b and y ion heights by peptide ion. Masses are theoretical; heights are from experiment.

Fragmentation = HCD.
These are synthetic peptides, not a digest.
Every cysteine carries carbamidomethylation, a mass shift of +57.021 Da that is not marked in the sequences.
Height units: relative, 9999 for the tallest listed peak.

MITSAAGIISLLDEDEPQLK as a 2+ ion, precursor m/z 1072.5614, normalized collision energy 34
147.11(570) y(1)
245.13(2068) b(2)
260.20(1179) y(2)
346.18(981) b(3)
388.26(458) y(3)
433.21(229) b(4)
485.31(9999) y(4)
504.25(379) b(5)
575.29(303) b(6)
614.35(1717) y(5)
632.31(877) b(7)
700.37(106) y(12)^2+
729.38(1001) y(6)
745.39(363) b(8)
858.42(1160) y(7)
945.51(78) b(10)
973.45(1345) y(8)
1086.53(1448) y(9)
1199.62(812) y(10)
1286.65(2069) y(11)
1399.73(2054) y(12)
1512.82(285) y(13)
1569.84(963) y(14)
1640.87(514) y(15)
1711.91(161) y(16)

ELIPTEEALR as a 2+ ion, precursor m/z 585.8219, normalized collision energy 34
175.12(772) y(1)
243.13(3493) b(2)
288.20(137) y(2)
356.22(110) b(3)
359.24(321) y(3)
408.22(2193) y(7)^2+
464.76(161) y(8)^2+
488.28(603) y(4)
617.33(1047) y(5)
718.37(1506) y(6)
815.43(9999) y(7)
928.51(536) y(8)

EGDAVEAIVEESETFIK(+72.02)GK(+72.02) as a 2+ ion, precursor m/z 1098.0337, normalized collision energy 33
187.07(1220) b(2)
276.16(4013) y(2)
472.20(1755) b(5)
476.27(9999) y(3)
589.36(7284) y(4)
601.25(2363) b(6)
1594.82(1151) y(13)

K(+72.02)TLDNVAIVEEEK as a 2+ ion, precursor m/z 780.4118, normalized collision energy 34
147.11(9999) y(1)
276.16(2146) y(2)
302.17(5234) b(2)
405.20(840) y(3)
415.26(2525) b(3)
530.28(1533) b(4)
534.24(4063) y(4)
633.31(6476) y(5)
644.32(743) b(5)
746.39(4216) y(6)
817.43(7825) y(7)
916.50(1595) y(8)
1030.54(2379) y(9)
1145.57(3843) y(10)
1258.65(4175) y(11)
1359.70(2090) y(12)